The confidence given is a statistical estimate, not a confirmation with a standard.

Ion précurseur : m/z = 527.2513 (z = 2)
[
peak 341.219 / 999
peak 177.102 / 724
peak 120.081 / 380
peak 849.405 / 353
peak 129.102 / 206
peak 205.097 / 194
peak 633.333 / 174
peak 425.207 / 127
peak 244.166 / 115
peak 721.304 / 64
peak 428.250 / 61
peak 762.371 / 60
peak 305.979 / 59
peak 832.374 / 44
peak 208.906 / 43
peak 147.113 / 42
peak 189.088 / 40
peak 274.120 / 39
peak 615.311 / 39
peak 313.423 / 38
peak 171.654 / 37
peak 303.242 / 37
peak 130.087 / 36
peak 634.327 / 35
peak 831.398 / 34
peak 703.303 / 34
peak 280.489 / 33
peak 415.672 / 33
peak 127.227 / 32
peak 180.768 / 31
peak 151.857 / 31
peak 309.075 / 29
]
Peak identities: 147.113 (y1), 633.333 (y5), 762.371 (y6), 849.405 (y7), 425.207 (y7(2+)), 205.097 (b2), 129.102 (y1-H2O), 130.087 (y1-NH3), 831.398 (y7-H2O), 832.374 (y7-NH3), 274.120 (b3-H2O), 177.102 (a2), 120.081 (F immonium)
Possible sequences:
- GFSESERNK | confident
PTMs: none
Formula: C43H68N14O17
Theoretical neutral mass: 1052.4887 Da
Error: -0.6 ppm
Explained intensity: 57%
Bonds covered: 4 of 8
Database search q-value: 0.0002
From protein: eIF5-mimic protein 2 (BZW1, Q7L1Q6)
Neutral mass: 1052.488 Da

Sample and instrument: Species: Homo sapiens. The digest was prepared with trypsin. Data were collected on Q Exactive HF.